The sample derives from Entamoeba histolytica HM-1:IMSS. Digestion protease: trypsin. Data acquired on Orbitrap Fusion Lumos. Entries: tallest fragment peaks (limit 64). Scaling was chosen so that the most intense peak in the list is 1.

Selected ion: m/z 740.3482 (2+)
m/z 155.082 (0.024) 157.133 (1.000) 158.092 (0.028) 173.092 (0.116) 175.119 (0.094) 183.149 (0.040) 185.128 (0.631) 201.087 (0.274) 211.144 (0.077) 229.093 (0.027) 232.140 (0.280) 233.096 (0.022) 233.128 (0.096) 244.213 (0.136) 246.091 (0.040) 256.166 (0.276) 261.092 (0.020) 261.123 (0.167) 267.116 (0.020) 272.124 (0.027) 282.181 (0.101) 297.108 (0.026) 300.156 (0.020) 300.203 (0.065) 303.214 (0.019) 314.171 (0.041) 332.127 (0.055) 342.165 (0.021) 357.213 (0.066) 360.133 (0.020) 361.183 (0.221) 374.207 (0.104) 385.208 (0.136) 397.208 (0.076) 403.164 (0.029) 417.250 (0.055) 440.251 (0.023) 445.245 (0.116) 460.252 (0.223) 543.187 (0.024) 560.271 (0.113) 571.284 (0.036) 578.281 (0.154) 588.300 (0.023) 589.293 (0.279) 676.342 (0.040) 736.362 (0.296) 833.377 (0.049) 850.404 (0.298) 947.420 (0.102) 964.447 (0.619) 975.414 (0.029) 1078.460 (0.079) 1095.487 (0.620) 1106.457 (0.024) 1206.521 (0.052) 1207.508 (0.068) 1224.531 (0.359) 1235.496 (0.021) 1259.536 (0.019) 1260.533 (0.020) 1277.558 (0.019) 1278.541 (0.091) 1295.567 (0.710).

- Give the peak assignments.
  175.119: y1 +R
232.140: y2 +G
361.183: y3 +E
460.252: y4 +V
589.293: y5 +E
736.362: y6 +F
850.404: y7 +N
964.447: y8 +N
1095.487: y9 +M
1224.531: y10 +E
1295.567: y11 +A
185.128: b2 +AI
256.166: b3 +A
385.208: b4 +E
158.092: y1-NH3
571.284: y5-H2O
833.377: y7-NH3
947.420: y8-NH3
1078.460: y9-NH3
1206.521: y10-H2O
1207.508: y10-NH3
1277.558: y11-H2O
1278.541: y11-NH3
157.133: a2
357.213: a4
173.092: AE-CO internal
201.087: AE internal
229.093: NN internal
233.096: EM-CO internal
246.091: MN internal
261.092: EM internal
314.171: IAE internal
332.127: AEM internal
360.133: MNN internal

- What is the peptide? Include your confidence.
  - AIAEMNNFEVEGR 99%

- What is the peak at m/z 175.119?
  m/z 175.119 = y1; the last residue (R), charge 1+.

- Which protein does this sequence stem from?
  Enhancer binding protein-1 (EHI_121780, C4M5C4), residues 173 to 185.

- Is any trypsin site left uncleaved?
  None.